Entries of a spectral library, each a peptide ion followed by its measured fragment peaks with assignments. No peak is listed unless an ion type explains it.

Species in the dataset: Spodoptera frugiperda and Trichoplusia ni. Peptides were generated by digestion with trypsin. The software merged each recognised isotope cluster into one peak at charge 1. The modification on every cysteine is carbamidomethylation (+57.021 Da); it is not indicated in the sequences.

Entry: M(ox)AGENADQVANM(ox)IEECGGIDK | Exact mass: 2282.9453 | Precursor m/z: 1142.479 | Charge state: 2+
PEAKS
1451.658; I=19 y13+
1387.653; I=31 y13-CH4SO+
1352.583; I=68 y12+
1288.584; I=100 y12-CH4SO+
1281.545; I=35 y11+
1217.547; I=48 y11-CH4SO+
1167.504; I=17 y10+
1103.505; I=28 y10-CH4SO+
1020.467; I=42 y9+
932.374; I=13 b9+
915.356; I=11 b9-NH3+
907.383; I=76 y8+
889.372; I=21 y8-H2O+
833.314; I=16 b8+
816.289; I=11 b8-NH3+
778.339; I=75 y7+
769.307; I=11 b8-CH4SO+
760.329; I=22 y7-H2O+
705.248; I=23 b7+
649.298; I=92 y6+
590.223; I=28 b6+
573.195; I=24 b6-NH3+
526.225; I=21 b6-CH4SO+
519.186; I=20 b5+
502.160; I=14 b5-NH3+
489.267; I=60 y5+
432.246; I=24 y4+
405.143; I=34 b4+
375.224; I=13 y3+
343.159; I=16 internal DQV
341.146; I=14 b4-CH4SO+
301.115; I=29 internal GEN
276.102; I=24 b3+
275.080; I=13 internal CGG
262.140; I=61 y2+
258.110; I=16 internal AGE
244.093; I=12 internal EN
219.080; I=93 b2+
212.103; I=10 b3-CH4SO+
191.085; I=53 a2+
187.072; I=16 internal GE
186.087; I=18 internal NA
155.082; I=13 b2-CH4SO+
147.113; I=24 y1+
130.086; I=13 y1-NH3+
129.102; I=18 y1-H2O+
Probability correct: 99%